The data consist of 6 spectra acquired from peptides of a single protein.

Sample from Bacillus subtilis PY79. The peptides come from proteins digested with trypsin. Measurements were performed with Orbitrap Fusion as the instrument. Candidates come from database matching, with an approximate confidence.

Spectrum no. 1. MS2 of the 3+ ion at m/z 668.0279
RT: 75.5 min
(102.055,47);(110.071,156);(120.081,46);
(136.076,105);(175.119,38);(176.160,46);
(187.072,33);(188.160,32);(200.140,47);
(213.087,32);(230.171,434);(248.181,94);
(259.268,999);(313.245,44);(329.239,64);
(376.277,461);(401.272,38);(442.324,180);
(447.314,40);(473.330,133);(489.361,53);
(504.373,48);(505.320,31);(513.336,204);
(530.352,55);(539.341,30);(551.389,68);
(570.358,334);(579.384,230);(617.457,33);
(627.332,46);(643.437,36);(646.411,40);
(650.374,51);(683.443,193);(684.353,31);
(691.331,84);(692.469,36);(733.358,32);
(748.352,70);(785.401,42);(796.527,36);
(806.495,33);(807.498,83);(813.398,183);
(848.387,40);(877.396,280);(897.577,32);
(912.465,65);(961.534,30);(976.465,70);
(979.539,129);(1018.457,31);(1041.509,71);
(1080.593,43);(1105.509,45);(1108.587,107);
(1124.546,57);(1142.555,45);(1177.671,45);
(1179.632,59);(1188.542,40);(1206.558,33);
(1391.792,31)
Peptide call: (+229.16)-M(+15.99)NAEGEVETILGHK(+229.16) 99%
Peaks accounted for: y1 +K(+229.16) (376.277) | y2 +H (513.336) | y3 +G (570.358) | y4 +L (683.443) | y5 +I (796.527) | y6 +T (897.577) | b4 (691.331) | b5 +G (748.352) | b6 +E (877.396) | b7 +V (976.465) | b8 +E (1105.509) | b9 +T (1206.558) | b4-CH4SO (627.332) | b5-CH4SO (684.353) | b6-CH4SO (813.398) | b7-CH4SO (912.465) | b8-CH4SO (1041.509) | b9-CH4SO (1142.555) | b9-H2O (1188.542) | E immonium (102.055) | H immonium (110.071) | tag ion (230.171)

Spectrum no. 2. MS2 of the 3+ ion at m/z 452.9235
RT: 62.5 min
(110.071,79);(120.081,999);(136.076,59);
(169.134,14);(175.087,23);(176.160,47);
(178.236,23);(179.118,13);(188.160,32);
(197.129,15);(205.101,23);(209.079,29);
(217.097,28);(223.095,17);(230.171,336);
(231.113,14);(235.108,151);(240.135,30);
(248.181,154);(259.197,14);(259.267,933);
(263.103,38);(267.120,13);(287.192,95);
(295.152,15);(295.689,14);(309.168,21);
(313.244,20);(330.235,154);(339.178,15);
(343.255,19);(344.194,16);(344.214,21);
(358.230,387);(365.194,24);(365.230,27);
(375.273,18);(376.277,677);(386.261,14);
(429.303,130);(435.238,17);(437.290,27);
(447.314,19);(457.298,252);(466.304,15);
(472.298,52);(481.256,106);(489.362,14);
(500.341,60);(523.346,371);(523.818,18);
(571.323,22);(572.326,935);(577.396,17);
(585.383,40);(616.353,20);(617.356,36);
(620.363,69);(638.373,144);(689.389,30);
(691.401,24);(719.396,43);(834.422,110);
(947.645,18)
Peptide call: (+229.16)-GAVDFDFK(+229.16) 99%
Peaks accounted for: y1 +K(+229.16) (376.277) | y2 +F (523.346) | y3 +D (638.373) | b1 +(+229.16)-G (287.192) | b2 +A (358.230) | b3 +V (457.298) | b4 +D (572.326) | b5 +F (719.396) | b6 +D (834.422) | y3-H2O (620.363) | a1 (259.197) | a2 (330.235) | a3 (429.303) | a5 (691.401) | int. DF-CO (235.108) | int. DF (263.103) | F immonium (120.081) | tag ion (230.171)

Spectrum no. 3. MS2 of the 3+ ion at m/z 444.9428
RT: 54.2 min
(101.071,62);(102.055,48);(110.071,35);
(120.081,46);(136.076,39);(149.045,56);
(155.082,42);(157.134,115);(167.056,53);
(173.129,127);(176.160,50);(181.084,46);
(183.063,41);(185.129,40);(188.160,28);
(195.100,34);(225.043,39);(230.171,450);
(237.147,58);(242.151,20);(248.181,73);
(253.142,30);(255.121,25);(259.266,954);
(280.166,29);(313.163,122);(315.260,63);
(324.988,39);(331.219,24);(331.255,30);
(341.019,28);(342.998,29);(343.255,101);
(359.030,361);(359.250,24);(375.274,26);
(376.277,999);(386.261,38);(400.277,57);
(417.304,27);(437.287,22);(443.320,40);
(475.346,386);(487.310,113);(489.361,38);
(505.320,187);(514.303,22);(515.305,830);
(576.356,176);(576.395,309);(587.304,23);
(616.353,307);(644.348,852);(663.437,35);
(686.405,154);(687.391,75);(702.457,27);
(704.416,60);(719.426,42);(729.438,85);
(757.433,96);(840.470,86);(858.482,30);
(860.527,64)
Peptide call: (+229.16)-IGDEITVK(+229.16) 99%
Peaks accounted for: y1 +K(+229.16) (376.277) | y2 +V (475.346) | y3 +T (576.395) | b1 +(+229.16)-I (343.255) | b2 +G (400.277) | b3 +D (515.305) | b4 +E (644.348) | b5 +I (757.433) | b6 +T (858.482) | y1-NH3 (359.250) | b6-H2O (840.470) | a1 (315.260) | a3 (487.310) | a4 (616.353) | a5 (729.438) | E immonium (102.055) | tag ion (230.171)

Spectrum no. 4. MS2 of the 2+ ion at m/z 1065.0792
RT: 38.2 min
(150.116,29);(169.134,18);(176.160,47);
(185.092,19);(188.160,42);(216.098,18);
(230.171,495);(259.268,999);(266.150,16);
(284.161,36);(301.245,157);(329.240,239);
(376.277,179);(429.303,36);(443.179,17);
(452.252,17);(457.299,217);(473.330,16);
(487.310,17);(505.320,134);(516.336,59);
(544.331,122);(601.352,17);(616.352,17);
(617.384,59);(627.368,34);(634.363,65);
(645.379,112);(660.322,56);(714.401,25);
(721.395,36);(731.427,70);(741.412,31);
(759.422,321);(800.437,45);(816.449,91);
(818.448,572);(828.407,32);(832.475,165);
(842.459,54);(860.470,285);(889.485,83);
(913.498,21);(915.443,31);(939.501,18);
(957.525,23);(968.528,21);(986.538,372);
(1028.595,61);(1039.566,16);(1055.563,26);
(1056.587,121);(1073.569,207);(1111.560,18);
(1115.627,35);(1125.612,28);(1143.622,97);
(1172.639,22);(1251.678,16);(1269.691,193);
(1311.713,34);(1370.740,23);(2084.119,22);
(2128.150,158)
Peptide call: (+229.16)-VQSTNTPVSPAPSEEK(+229.16) 99%
Peaks accounted for: y1 +K(+229.16) (376.277) | y2 +E (505.320) | y3 +E (634.363) | y4 +S (721.395) | y5 +P (818.448) | y6 +A (889.485) | y7 +P (986.538) | y8 +S (1073.569) | y9 +V (1172.639) | y10 +P (1269.691) | y11 +T (1370.740) | b1 +(+229.16)-V (329.240) | b2 +Q (457.299) | b3 +S (544.331) | b4 +T (645.379) | b5 +N (759.422) | b6 +T (860.470) | b7 +P (957.525) | b8 +V (1056.587) | b9 +S (1143.622) | b11 +PA (1311.713) | y2-H2O (487.310) | y3-H2O (616.352) | y5-H2O (800.437) | y7-H2O (968.528) | y8-H2O (1055.563) | y10-H2O (1251.678) | b4-H2O (627.368) | b5-H2O (741.412) | b6-H2O (842.459) | b8-NH3 (1039.566) | b9-H2O (1125.612) | a1 (301.245) | a2 (429.303) | a3 (516.336) | a4 (617.384) | a5 (731.427) | a6 (832.475) | a8 (1028.595) | a9 (1115.627) | int. SP (185.092) | int. QS (216.098) | int. PAP (266.150) | int. PVS (284.161) | int. PSEE (443.179) | int. PVSPA (452.252) | tag ion (230.171)

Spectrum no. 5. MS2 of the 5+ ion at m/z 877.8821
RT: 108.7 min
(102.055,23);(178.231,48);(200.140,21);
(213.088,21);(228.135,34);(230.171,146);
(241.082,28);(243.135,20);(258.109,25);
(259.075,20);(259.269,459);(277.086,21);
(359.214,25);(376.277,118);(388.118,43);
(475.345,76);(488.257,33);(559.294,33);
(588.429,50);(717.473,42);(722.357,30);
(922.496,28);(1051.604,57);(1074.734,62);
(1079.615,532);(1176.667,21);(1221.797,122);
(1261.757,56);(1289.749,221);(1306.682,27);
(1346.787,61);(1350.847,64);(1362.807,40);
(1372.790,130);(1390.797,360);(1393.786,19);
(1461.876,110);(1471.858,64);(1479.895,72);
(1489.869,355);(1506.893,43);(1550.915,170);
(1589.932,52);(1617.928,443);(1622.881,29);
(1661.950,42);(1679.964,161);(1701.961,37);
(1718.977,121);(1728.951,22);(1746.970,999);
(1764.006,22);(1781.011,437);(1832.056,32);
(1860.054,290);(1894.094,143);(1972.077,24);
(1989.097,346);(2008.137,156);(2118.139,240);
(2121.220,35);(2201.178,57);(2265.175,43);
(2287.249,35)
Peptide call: (+229.16)-EEAYK(+229.16)PLTVQELEEM(+15.99)LNITEAEEFK(+229.16)ELVK(+229.16) 99%
Peaks accounted for: y1 +K(+229.16) (376.277) | y2 +V (475.345) | y3 +L (588.429) | y4 +E (717.473) | y5 +K(+229.16) (1074.734) | y6 +F (1221.797) | y7 +E (1350.847) | y8 +E (1479.895) | y9 +A (1550.915) | y10 +E (1679.964) | y11 +T (1781.011) | y12 +I (1894.094) | y13 +N (2008.137) | y14 +L (2121.220) | b1 +(+229.16)-E (359.214) | b2 +E (488.257) | b3 +A (559.294) | b4 +Y (722.357) | b5 +K(+229.16) (1079.615) | b6 +P (1176.667) | b7 +L (1289.749) | b8 +T (1390.797) | b9 +V (1489.869) | b10 +Q (1617.928) | b11 +E (1746.970) | b12 +L (1860.054) | b13 +E (1989.097) | b14 +E (2118.139) | b15 +M(+15.99) (2265.175) | y8-H2O (1461.876) | y10-H2O (1661.950) | b8-H2O (1372.790) | b9-H2O (1471.858) | b11-H2O (1728.951) | b13-NH3 (1972.077) | b15-CH4SO (2201.178) | a7 (1261.757) | a8 (1362.807) | a10 (1589.932) | a11 (1718.977) | a12 (1832.056) | int. VQ-CO (200.140) | int. VQ (228.135) | int. EL (243.135) | int. QE (258.109) | int. EM(+15.99)-H2O (259.075) | int. EM(+15.99) (277.086) | E immonium (102.055) | tag ion (230.171)

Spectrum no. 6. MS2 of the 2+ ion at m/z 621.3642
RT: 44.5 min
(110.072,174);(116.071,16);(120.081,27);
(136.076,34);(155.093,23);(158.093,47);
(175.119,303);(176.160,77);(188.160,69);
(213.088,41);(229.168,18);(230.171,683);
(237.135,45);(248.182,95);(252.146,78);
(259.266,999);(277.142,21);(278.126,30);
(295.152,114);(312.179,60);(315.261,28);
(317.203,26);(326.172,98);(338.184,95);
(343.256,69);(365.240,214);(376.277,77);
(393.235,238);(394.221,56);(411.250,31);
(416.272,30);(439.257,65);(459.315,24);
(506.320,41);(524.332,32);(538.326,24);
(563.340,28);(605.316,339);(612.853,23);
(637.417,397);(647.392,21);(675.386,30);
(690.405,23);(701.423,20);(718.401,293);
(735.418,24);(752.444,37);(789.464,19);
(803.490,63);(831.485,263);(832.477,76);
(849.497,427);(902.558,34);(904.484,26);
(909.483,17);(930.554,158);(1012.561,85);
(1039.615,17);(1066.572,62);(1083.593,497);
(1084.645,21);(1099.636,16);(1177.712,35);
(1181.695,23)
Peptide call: (+229.16)-YPDLIVHR 99%
Peaks accounted for: y1 +R (175.119) | y2 +H (312.179) | y3 +V (411.250) | y4 +I (524.332) | y5 +L (637.417) | y6 +D (752.444) | y7 +P (849.497) | b1 +(+229.16)-Y (393.235) | b3 +PD (605.316) | b4 +L (718.401) | b5 +I (831.485) | b6 +V (930.554) | y1-NH3 (158.093) | y2-NH3 (295.152) | y3-NH3 (394.221) | y4-H2O (506.320) | y6-NH3 (735.418) | y7-NH3 (832.477) | a1 (365.240) | a4 (690.405) | a5 (803.490) | a6 (902.558) | prec-NH3++ (612.853) | int. PD (213.088) | int. VH (237.135) | int. PDL (326.172) | int. PDLI (439.257) | int. PDLIV (538.326) | int. PDLIVH (675.386) | H immonium (110.072) | Y immonium (136.076) | tag ion (230.171)

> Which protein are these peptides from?
Ribonuclease R (rnr, O32231).

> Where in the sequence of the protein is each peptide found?
EEAYKPLTVQELEEMLNITEAEEFKELVK (16-44), MNAEGEVETILGHK (192-205), GAVDFDFK (414-421), YPDLIVHR (563-570), IGDEITVK (685-692), VQSTNTPVSPAPSEEK (736-751).

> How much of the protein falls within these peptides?
83 out of 779 residues (11%).